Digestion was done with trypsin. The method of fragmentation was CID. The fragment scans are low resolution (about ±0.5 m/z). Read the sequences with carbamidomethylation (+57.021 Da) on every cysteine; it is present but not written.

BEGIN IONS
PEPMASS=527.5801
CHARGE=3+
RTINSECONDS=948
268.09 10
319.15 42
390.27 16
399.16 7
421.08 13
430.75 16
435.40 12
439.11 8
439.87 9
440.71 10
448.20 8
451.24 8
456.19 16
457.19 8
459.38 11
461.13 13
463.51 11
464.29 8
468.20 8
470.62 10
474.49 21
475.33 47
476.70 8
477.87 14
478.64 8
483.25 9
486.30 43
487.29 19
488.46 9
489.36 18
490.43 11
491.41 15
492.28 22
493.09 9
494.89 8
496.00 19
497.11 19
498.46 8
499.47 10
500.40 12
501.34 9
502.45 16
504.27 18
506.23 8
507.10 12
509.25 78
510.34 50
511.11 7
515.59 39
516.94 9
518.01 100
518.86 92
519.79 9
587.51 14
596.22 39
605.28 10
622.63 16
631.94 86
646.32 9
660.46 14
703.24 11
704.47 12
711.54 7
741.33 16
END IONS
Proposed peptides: {"SSSQSQSSVGGAGAAGSR": 0.99}
Molecular formula: C59H101N23O28 | Theoretical neutral mass: 1579.7186 Da | Intensity explained: 29% | Cleavages seen: 6 of 17 | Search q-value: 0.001 | Measured neutral mass: 1579.718 Da | Order not fixed by the main ion series: S1-Q6, S7-V9, G11-A12, G16-R18
Fragment ions:
319.15 → y3
461.13 → y5
518.01 → y6
646.32 → y8
703.24 → y9
605.28 → b6
439.87 → b9^2
468.20 → b10^2
631.94 → b15^2
390.27 → y4 or b4
596.22 → y14^2 or b14^2
660.46 → y15^2 or b16^2